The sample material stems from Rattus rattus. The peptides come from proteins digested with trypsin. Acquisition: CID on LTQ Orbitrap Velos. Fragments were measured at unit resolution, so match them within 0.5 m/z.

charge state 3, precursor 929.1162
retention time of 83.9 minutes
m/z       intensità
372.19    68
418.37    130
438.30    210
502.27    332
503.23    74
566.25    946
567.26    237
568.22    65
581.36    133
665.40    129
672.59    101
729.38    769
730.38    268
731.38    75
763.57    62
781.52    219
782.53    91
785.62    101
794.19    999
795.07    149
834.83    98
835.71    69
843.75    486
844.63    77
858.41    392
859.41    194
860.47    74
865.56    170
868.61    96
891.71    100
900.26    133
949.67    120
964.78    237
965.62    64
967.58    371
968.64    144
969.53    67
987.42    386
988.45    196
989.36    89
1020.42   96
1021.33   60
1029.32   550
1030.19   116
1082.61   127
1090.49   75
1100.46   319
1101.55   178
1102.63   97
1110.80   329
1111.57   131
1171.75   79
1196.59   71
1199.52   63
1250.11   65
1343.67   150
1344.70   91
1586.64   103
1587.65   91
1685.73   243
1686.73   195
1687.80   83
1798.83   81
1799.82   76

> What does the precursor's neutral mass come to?
Mass (neutral) 2784.327 Da, computed as (m/z − 1.00728) × 3.

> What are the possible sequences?
1. (itraq8)-LYSLSVDNFNEVLEEYPM(ox)M(ox)R, probability 0.99

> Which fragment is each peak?
418.37 b1
566.25 y4
567.26 y4 M+1
581.36 b2
672.59 b9(2+)
729.38 y5 or b10(2+)
763.57 b4-H2O
781.52 b4
782.53 b4 M+1
794.19 b11(2+)
843.75 b12(2+)
858.41 y6
859.41 y6 M+1
868.61 b5
900.26 b13(2+)
949.67 b6-H2O
964.78 b14(2+)
967.58 b6
968.64 b6 M+1
987.42 y7
988.45 y7 M+1
1029.32 b15(2+)
1082.61 b7
1100.46 y8
1101.55 y8 M+1
1110.80 b16(2+)
1196.59 b8
1199.52 y9
1343.67 b9
1344.70 b9 M+1
1685.73 y13-H2O or b12
1798.83 b13
1799.82 b13 M+1

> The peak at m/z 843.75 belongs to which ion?
The m/z 843.75 peak is b12(2+), meaning the first 12 residues (LYSLSVDNFNEV), charge 2+.